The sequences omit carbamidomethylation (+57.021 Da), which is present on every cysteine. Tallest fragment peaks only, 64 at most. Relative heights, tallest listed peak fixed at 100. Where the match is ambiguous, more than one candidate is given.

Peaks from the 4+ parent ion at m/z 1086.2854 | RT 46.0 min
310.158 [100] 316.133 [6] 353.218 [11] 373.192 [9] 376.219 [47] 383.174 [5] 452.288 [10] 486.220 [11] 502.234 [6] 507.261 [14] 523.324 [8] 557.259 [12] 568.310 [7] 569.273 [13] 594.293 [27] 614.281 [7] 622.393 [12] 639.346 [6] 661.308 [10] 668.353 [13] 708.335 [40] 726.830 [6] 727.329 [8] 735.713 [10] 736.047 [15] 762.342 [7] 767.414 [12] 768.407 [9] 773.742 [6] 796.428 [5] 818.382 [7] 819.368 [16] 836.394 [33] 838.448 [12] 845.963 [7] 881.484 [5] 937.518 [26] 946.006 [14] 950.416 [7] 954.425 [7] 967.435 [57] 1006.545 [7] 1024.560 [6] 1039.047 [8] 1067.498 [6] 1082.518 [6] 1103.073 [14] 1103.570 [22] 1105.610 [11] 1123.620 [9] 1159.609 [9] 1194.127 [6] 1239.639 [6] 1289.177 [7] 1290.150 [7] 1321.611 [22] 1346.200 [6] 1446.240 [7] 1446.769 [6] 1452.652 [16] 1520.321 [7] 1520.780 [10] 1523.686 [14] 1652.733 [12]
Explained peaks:
316.133  b3
353.218  int(PGVV)
373.192  int(ICV)
376.219  y4
383.174  int(PMPG)
452.288  int(PGVVV)
486.220  int(MK[Biotin])
502.234  int(EICV)
507.261  y5
523.324  int(PGVVVA)
557.259  int(AMK[Biotin])
569.273  b6
594.293  y6
614.281  int(K[Biotin]MQ)
661.308  y10++
708.335  y7
726.830  y11++
727.329  y11++ iso1
762.342  y12++
767.414  b8
796.428  b17++
818.382  y8-H2O
819.368  y8-NH3
836.394  y8
838.448  b9
845.963  b18++
881.484  b19++
937.518  b10
946.006  b20++
950.416  y9-NH3
967.435  y9
1006.545  b11-H2O
1024.560  b11
1103.073  b23++
1103.570  b23++ iso1
1105.610  b12-H2O
1123.620  b12
1159.609  b24++
1321.611  y10
1452.652  y11
1523.686  y12
1652.733  y13
Peptide call: SPMPGVVVAVSVKPGDAVAEGQEICVIEAMK[Biotin]MQNSMTAGK
Match confidence: good, 90%
Other possibilities: none in contention
PTMs: biotinylation on K31
Precursor error: +2.7 ppm
Matched intensity: 69%
Protein match: Propionyl-CoA carboxylase alpha chain, mitochondrial (PCCA, P05165)
Location: 664-703
Species: Homo sapiens

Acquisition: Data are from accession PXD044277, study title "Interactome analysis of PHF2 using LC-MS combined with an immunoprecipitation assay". Derived from Homo sapiens. Digestion: trypsin. Instrument: Q Exactive; fragmentation: HCD.